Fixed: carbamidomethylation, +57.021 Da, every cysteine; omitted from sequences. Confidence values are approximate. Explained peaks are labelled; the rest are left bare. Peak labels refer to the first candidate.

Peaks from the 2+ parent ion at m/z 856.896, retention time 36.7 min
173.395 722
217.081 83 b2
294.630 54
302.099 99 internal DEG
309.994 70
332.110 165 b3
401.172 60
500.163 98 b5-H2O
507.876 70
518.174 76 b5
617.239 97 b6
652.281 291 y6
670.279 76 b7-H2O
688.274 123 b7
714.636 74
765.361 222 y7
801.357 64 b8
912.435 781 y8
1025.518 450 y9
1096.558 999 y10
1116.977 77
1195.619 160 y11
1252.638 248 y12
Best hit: TDDEGVAIFISDTSDK (very high)
PTMs: none
Calculated mass: 1711.7788 Da
Matched intensity: 78%
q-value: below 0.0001
Residues whose order the peaks leave open: T1-D2, S11-K16

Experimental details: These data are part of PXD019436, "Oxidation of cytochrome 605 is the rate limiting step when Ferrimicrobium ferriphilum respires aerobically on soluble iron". The material is from Ferrimicrobium acidiphilum DSM 19497. Protease used: trypsin. MS2 spectra: HCD, acquired on Orbitrap Fusion.